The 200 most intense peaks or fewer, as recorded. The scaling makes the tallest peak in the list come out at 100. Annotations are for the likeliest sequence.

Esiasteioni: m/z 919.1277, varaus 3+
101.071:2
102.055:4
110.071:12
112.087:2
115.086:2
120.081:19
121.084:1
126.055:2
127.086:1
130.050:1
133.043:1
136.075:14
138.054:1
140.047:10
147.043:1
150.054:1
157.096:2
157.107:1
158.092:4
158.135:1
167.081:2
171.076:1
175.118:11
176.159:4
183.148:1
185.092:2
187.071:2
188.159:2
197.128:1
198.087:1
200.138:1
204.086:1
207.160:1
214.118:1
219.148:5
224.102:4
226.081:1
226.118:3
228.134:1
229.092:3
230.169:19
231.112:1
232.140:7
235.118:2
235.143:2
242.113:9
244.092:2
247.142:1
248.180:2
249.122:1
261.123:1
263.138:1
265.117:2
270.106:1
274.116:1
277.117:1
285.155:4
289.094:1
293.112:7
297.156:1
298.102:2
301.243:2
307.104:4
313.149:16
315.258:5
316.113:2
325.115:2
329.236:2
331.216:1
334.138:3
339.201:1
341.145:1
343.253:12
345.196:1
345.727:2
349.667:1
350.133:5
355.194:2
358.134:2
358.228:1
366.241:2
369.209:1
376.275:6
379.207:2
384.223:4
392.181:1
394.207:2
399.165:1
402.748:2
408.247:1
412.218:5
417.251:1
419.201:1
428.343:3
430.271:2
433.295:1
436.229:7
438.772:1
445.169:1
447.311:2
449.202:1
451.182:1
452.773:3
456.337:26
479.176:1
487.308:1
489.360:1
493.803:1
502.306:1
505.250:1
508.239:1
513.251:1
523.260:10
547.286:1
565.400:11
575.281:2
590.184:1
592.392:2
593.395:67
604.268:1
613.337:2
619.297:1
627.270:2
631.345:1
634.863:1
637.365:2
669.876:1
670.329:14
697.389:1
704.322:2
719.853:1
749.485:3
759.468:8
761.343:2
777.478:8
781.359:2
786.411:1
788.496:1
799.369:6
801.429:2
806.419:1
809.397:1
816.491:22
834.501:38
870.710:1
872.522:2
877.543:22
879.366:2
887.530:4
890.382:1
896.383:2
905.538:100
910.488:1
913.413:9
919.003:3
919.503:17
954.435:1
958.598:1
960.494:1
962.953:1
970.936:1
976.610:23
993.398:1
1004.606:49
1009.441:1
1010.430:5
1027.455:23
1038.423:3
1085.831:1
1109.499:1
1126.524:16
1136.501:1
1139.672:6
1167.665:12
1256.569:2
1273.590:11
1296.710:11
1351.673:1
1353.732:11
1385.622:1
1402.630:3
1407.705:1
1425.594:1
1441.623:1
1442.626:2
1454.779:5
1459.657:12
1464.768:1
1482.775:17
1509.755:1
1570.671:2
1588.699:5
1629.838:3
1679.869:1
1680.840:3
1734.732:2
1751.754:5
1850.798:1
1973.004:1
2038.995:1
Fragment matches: 175.118 = y1 +R | 232.140 = y2 +G | 379.207 = y3 +F | 436.229 = y4 +G | 523.260 = y5 +S | 670.329 = y6 +F | 799.369 = y7 +E | 913.413 = y8 +N | 1027.455 = y9 +N | 1126.524 = y10 +V | 1273.590 = y11 +F | 1402.630 = y12 +E | 1459.657 = y13 +G | 1588.699 = y14 +E | 1751.754 = y15 +Y | 343.253 = b1 +[TMT6plex]-L | 456.337 = b2 +I | 593.395 = b3 +H | 345.727 = b4^2 +P | 777.478 = b5 +S | 834.501 = b6 +G | 905.538 = b7 +A | 1004.606 = b8 +V | 1167.665 = b9 +Y | 1296.710 = b10 +E | 1353.732 = b11 +G | 1482.775 = b12 +E | 1629.838 = b13 +F | 157.107 = y1-18 | 158.092 = y1-17 | 419.201 = y4-17 | 505.250 = y5-18 | 781.359 = y7-18 | 896.383 = y8-17 | 1009.441 = y9-18 | 1010.430 = y9-17 | 1109.499 = y10-17 | 1256.569 = y11-17 | 1442.626 = y13-17 | 1734.732 = y15-17 | 759.468 = b5-18 | 816.491 = b6-18 | 887.530 = b7-18 | 493.803 = b8-18^2 | 1464.768 = b12-18 | 806.419 = b13-18^2 | 315.258 = a1 | 428.343 = a2 | 565.400 = a3 | 749.485 = a5 | 877.543 = a7 | 976.610 = a8 | 1139.672 = a9 | 1454.779 = a12 | 157.096 = int(PS-28) | 167.081 = int(PS-18) | 185.092 = int(PS) | 187.071 = int(EG) | 214.118 = int(VN) | 219.148 = int(FV-28) | 224.102 = int(PSG-18) | 226.081 = int(NE-18) | 228.134 = int(GAV) | 229.092 = int(NN) | 235.118 = int(HP) | 235.143 = int(VY-28) | 242.113 = int(PSG) | 244.092 = int(NE) | 247.142 = int(FV) | 249.122 = int(EF-28) | 263.138 = int(VY) | 265.117 = int(YE-28) | 277.117 = int(EF) | 293.112 = int(YE) | 298.102 = int(EGE-18) | 313.149 = int(PSGA) | 316.113 = int(EGE) | 334.138 = int(GEF) | 350.133 = int(YEG) | 358.134 = int(NNE) | 392.181 = int(VYE) | 412.218 = int(PSGAV) | 449.202 = int(VYEG) | 479.176 = int(YEGE) | 575.281 = int(PSGAVY) | 102.055 = immonium E | 110.071 = immonium H | 112.087 = immonium R-17 | 120.081 = immonium F | 136.075 = immonium Y | 230.169 = whole tag | 121.084 = immonium F M+1
Matches:
  [TMT6plex]-LIHPSGAVYEGEFVNNEFSGFGR: confident
PTMs: a TMT 6/10/11-plex tag on the N-terminus
Chemical formula: C123[13C]4H184N31[15N]O37
Precursor mass error: +0.3 ppm
Backbone bonds with an ion: 22 of 22
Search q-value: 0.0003
Organism: Nematostella vectensis
Neutral mass: 2754.361 Da
Residues whose order the peaks leave open: none

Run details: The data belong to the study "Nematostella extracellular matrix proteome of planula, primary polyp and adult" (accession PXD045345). This one is from Nematostella vectensis. The sample: material: decellularized mesoglea (extracellular matrix). The proteins underwent trypsin digestion. Run on Q Exactive.